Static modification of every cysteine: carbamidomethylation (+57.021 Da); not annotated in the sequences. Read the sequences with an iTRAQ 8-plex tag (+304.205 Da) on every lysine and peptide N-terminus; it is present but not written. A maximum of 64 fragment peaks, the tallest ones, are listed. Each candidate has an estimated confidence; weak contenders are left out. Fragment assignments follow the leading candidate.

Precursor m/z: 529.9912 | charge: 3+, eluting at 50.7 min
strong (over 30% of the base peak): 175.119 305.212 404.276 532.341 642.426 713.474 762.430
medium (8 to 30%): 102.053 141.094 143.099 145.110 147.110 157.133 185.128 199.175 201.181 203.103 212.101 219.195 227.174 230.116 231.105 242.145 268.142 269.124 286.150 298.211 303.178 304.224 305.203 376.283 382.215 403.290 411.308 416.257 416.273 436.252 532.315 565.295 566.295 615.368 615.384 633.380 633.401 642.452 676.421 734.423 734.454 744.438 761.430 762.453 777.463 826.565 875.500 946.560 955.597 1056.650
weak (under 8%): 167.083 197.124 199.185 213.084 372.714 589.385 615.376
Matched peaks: 157.13 (internal-IA-CO) | 175.12 (y1+) | 185.13 (internal-IA) | 212.10 (internal-QT-H2O) | 227.17 (internal-LL) | 230.12 (internal-QT) | 286.15 (y2-NH3+) | 298.21 (internal-IAL) | 303.18 (y2+) | 305.21 (whole tag) | 376.28 (a1+) | 404.28 (b1+) | 416.26 (y3+) | 532.34 (b2+) | 615.38 (b3-H2O+) | 633.38 (b3+) | 642.43 (y5+) | 713.47 (y6+) | 762.43 (b4+) | 826.57 (y7+) | 875.50 (b5+) | 946.56 (b6+) | 955.60 (y8+) | 1056.65 (y9+)
Proposed peptide: VQTEIALLLQR
Est. probability: 90%
Modified residues: only the fixed ones
Molecular formula: C64[13C]7H126N19[15N]O20
Calculated mass: 1586.9662 Da
Precursor error: -9.1 ppm
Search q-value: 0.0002
Protein: Mitogen-activated protein kinase kinase kinase 7 (MAP3K7, A0ABI7XKH2)
Location: 536-546
Observed mass: 1586.952 Da
Residues whose order the peaks leave open: none

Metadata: Organism(s): Felis catus. Sample details: time: 7 days post-infection. The protein sample was treated with trypsin for digestion. These spectra were measured on TripleTOF 5600.